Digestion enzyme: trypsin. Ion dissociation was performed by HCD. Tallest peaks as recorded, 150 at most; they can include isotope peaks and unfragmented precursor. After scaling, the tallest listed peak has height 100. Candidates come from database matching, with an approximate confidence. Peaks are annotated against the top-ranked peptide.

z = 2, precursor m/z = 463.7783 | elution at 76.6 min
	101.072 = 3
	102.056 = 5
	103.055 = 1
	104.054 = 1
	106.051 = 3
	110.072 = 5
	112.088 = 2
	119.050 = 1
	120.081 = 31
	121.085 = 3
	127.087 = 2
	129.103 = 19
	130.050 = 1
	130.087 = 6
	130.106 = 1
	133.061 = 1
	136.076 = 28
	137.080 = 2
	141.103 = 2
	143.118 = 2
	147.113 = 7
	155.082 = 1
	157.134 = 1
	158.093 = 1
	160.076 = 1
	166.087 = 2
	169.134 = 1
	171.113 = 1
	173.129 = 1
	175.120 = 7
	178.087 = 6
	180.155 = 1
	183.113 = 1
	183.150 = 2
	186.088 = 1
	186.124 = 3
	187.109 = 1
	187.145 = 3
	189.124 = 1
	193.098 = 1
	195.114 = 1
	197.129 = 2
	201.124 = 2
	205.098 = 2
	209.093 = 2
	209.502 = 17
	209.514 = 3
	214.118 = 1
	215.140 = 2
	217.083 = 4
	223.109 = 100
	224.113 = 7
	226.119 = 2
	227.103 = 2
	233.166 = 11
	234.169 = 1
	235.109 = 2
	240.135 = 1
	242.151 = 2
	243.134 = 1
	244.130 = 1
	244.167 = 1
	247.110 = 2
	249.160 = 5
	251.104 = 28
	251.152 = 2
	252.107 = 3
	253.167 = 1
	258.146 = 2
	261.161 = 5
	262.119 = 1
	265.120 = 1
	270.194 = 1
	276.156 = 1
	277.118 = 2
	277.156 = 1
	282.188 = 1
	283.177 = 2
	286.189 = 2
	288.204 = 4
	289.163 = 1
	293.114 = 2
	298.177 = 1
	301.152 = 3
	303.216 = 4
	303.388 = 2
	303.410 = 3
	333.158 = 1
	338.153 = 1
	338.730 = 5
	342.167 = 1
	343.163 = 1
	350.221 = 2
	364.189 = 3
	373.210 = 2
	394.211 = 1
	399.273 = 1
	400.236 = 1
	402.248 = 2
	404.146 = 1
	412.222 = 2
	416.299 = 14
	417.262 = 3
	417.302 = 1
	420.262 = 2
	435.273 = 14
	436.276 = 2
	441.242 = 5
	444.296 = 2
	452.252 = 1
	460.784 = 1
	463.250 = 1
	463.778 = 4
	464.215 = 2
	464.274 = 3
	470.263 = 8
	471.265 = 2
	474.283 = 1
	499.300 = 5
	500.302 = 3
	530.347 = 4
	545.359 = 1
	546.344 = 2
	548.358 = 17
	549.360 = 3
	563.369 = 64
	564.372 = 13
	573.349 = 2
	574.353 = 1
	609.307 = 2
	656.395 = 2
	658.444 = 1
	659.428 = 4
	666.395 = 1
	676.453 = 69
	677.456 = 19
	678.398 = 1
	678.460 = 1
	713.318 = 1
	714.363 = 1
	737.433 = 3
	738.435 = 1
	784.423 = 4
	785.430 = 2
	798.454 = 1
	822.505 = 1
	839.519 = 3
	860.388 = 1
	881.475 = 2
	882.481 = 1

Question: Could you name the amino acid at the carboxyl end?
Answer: K = lysine.

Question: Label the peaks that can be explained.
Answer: 147.113 = y1 | 303.216 = y2 | 416.299 = y3 | 563.369 = y4 | 282.188 = y4++ | 676.453 = y5 | 338.730 = y5++ | 839.519 = y6 | 420.262 = y6++ | 251.104 = b2 | 364.189 = b3 | 129.103 = y1-H2O | 130.087 = y1-NH3 | 286.189 = y2-NH3 | 399.273 = y3-NH3 | 545.359 = y4-H2O | 546.344 = y4-NH3 | 659.428 = y5-NH3 | 223.109 = a2 | 463.778 = prec++ | 233.166 = int. IF-CO | 249.160 = int. YI-CO | 261.161 = int. IF | 270.194 = int. LR | 277.156 = int. YI | 417.262 = int. FLR | 530.347 = int. IFLR | 112.088 = Imm-R-NH3 | 120.081 = Imm-F | 136.076 = Imm-Y | 121.085 = Imm-F isotope | 130.106 = y1-H2O isotope | 137.080 = Imm-Y isotope | 224.113 = a2 isotope | 234.169 = int. IF-CO isotope | 252.107 = b2 isotope | 417.302 = y3 isotope | 564.372 = y4 isotope | 677.456 = y5 isotope | 678.460 = y5 2nd isotope

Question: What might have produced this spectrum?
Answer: SYIFLRK [confident, 99%]

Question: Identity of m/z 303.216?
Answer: The peak at m/z 303.216 comes from y2, that is, the last 2 residues (RK), charge 1+.

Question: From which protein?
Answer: [Pyruvate dehydrogenase (acetyl-transferring)] kinase, mitochondrial (Pdk, P91622), residues 50 to 56.